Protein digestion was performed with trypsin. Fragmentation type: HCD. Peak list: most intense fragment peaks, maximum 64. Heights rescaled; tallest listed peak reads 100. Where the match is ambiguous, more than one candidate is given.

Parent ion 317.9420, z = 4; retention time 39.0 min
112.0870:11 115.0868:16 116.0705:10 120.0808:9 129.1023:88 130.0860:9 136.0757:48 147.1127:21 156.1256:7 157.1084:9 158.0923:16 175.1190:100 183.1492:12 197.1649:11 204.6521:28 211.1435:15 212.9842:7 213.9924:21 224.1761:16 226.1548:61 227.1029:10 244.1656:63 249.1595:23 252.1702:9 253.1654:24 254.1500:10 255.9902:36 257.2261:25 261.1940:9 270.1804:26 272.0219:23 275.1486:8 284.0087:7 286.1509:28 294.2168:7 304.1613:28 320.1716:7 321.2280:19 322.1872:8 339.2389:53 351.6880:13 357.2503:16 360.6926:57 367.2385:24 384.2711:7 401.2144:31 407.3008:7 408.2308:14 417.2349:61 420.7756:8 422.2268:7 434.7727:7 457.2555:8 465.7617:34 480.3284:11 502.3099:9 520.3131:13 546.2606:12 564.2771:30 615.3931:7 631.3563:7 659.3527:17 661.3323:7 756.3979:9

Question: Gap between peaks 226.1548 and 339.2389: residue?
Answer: For a gap of 113.0841, the match is leucine or isoleucine (L/I), with residue mass 113.0841.

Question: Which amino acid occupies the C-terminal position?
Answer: That is arginine (R).

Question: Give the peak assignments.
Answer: 175.1190 = y1; 304.1613 = y2; 401.2144 = y3; 564.2771 = y4; 360.6926 = y5^2; 417.2349 = y6^2; 465.7617 = y7^2; 226.1548 = b2; 339.2389 = b3; 434.7727 = b7^2; 157.1084 = y1-H2O; 158.0923 = y1-NH3; 286.1509 = y2-H2O; 351.6880 = y5-H2O^2; 408.2308 = y6-H2O^2; 321.2280 = b3-H2O; 183.1492 = internal LP-CO; 211.1435 = internal LP; 227.1029 = internal PE; 320.1716 = internal RY; 480.3284 = internal LPLR; 756.3979 = internal PLRYPE; 112.0870 = Imm-R-NH3; 136.0757 = Imm-Y

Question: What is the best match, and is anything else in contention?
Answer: {"PKLPLRYPER": "99%"}